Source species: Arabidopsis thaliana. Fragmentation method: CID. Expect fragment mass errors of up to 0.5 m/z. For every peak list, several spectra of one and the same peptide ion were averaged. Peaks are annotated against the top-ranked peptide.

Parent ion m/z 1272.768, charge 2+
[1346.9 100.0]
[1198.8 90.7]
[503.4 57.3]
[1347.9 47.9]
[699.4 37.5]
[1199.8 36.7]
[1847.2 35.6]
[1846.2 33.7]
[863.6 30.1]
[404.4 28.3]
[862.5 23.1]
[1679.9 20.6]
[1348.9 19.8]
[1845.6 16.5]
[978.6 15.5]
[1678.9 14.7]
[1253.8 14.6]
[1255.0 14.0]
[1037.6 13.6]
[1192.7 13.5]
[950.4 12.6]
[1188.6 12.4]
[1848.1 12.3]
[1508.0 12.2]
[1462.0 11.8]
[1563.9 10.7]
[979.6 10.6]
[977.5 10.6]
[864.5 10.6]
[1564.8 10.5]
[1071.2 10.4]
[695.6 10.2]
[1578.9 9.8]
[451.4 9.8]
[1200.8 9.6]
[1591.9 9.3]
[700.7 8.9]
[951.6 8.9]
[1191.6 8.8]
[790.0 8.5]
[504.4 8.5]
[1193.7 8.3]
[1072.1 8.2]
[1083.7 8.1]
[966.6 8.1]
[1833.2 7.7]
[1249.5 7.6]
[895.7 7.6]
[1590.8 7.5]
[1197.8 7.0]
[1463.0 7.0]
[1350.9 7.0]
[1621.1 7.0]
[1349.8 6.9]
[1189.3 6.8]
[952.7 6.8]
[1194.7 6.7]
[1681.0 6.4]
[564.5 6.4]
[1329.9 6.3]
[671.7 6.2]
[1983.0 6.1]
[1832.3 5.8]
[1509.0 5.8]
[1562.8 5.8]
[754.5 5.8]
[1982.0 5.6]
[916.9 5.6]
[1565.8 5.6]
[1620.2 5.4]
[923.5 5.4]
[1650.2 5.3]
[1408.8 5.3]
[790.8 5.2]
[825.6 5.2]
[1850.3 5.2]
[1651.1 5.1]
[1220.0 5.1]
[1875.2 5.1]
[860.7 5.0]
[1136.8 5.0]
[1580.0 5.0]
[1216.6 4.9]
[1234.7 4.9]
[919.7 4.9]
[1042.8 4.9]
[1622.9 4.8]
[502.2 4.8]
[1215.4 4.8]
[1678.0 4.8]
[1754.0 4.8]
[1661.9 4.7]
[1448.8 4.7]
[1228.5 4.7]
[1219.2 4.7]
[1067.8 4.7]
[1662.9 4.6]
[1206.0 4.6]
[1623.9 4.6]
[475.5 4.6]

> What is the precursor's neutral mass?
2543.521 Da, calculated as (m/z − 1.00728) × 2.

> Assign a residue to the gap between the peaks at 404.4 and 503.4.
The step is 99.0; valine (V) has residue mass 99.1 and matches it.

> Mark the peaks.
y1 +K(+304.21) 451.4 | y2 +L 564.5 | y3 +M 695.6 | y5 +SI 895.7 | y6 +A 966.6 | y7 +A 1037.6 | y8 +V 1136.8 | y10 +PI 1346.9 | y11 +D 1462.0 | y15 1846.2 | y18²⁺ +VPV 1071.2 | b1 +(+304.21)-V 404.4 | b2 +V 503.4 | b4 +PV 699.4 | b8 1083.7 | b9 +D 1198.8 | b11 +PI 1408.8 | b12 +V 1508.0 | b13 +A 1578.9 | b14 +A 1650.2 | b16 +SI 1850.3 | y10-NH3 1329.9 | b16-H2O 1832.3 | a2 475.5 | a4 671.7 | b2 M+1 504.4 | b9 M+1 1199.8 | y10 M+1 1347.9 | y11 M+1 1463.0 | b12 M+1 1509.0 | b13 M+1 1580.0 | b14 M+1 1651.1 | y15 M+1 1847.2

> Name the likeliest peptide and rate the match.
(+304.21)-VVPVPSSIDPIVAASIMLK(+304.21), probability 99%

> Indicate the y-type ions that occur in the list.
y1, y2, y3, y5, y6, y7, y8, y10, y11, y15 and y18.

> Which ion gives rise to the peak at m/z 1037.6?
Assignment for m/z 1037.6: y7, i.e. the last 7 residues (AASIMLK), charge 1+.